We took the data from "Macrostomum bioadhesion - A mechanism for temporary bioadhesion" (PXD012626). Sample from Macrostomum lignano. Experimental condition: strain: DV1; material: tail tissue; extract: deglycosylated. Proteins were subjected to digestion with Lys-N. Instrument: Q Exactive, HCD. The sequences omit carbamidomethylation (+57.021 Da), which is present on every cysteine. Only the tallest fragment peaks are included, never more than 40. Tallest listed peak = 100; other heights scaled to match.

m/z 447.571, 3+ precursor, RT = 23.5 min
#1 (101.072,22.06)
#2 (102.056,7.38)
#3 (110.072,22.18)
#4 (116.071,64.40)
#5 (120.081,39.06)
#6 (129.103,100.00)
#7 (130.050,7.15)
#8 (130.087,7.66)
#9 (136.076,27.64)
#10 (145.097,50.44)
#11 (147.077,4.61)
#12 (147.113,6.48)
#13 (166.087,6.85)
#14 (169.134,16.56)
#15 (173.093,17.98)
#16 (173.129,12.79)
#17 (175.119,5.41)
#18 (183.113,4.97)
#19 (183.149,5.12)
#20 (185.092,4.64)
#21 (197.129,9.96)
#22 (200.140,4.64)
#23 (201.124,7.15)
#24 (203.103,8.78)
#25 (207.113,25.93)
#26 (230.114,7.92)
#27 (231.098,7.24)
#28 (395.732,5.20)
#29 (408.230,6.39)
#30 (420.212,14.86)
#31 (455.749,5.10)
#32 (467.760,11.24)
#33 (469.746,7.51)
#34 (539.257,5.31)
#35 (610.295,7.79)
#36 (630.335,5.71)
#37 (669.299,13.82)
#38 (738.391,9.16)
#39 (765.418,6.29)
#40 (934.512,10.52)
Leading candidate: KAPNYHQVVTSP - very strong, 99%
Chemical formula: C60H93N17O18
Explained intensity: 30%
Bonds covered: 5 of 11
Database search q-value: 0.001
Order not fixed by the main ion series: K1-A2, P3-Q7, V9-T10
Matched peaks: 101.07 = imm(Q) | 110.07 = imm(H) | 116.07 = y1 | 136.08 = imm(Y) | 183.11 = b2-NH3 | 185.09 = y2-H2O | 200.14 = b2 | 203.10 = y2 | 420.21 = b7^2 | 469.75 = b8^2